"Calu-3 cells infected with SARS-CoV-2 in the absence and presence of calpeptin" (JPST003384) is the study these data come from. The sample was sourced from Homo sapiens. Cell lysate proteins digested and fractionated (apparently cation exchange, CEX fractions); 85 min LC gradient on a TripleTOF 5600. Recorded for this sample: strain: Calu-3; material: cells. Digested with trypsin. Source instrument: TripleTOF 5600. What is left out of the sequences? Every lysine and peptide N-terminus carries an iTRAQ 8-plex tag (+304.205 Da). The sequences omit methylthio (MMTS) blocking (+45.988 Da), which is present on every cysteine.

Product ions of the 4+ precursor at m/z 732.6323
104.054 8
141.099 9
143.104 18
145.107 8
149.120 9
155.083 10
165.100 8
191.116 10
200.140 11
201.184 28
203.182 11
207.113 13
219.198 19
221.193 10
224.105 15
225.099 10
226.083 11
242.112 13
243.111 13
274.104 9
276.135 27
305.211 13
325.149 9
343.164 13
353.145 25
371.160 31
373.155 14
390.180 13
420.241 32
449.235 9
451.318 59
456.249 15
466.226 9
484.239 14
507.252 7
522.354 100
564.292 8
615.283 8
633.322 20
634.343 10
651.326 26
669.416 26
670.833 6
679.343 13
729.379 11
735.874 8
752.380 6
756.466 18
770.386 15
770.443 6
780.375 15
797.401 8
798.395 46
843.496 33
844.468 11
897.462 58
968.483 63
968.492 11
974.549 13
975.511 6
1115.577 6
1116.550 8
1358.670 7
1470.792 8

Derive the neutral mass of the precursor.
With 1.00728 as the proton mass, (m/z − 1.00728) × 4 = 2926.500 Da.

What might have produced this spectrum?
DSGSFVAFQNIPGSELMSSFAK
Chance of being right: 99%

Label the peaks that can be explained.
451.318	y1
522.354	y2
669.416	y3
756.466	y4
843.496	y5
729.379	y11(2+)
420.241	b1
564.292	b3
651.326	b4
798.395	b5
897.462	b6
968.492	b7
1115.577	b8
633.322	b4-H2O
780.375	b5-H2O
155.083	int. PG
224.105	int. PGS-H2O
242.112	int. PGS
274.104	int. GSE
276.135	int. FQ
390.180	int. FQN
484.239	int. PGSEL
615.283	int. PGSELM
104.054	immonium M
305.211	tag ion